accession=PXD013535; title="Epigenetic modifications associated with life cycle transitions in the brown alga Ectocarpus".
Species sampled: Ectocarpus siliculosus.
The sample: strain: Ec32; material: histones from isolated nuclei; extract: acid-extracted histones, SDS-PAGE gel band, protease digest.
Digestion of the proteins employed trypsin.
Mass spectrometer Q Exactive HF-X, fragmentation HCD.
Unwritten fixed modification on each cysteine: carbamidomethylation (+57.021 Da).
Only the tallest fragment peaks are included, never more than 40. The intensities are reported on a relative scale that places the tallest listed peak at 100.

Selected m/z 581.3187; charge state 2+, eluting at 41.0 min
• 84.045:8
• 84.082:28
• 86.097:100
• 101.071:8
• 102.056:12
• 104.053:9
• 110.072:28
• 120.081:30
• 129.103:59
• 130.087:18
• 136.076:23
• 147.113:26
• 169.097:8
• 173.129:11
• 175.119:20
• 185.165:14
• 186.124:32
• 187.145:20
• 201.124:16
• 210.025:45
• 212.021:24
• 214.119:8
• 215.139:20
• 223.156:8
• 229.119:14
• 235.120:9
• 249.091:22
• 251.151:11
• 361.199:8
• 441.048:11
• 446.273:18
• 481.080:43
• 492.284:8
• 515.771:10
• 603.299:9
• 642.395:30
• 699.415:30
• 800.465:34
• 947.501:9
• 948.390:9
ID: ITM(ox)TGPVASRL
Match probability: 0.99
Lower-ranked matches: nothing close
Mods: oxidation on M3
Chemical formula: C49H88N14O16S
Monoisotopic mass: 1160.6223 Da
Explained intensity: 33%
Bonds covered: 6 of 10
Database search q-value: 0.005
Protein: RRM domain-containing protein (Esi_0370_0009, D8LLT1)
Position in protein: 261-271
Protein's organism: Ectocarpus siliculosus
Neutral mass: 1160.623 Da
Residues the ladder does not order: I1-T2, P6-V7, A8-R10
Explained peaks:
m/z 86.097: imm L/I
m/z 104.053: imm M
m/z 187.145: a2
m/z 215.139: b2
m/z 446.273: y4
m/z 515.771: b10++
m/z 642.395: y6
m/z 699.415: y7
m/z 800.465: y8
m/z 947.501: y9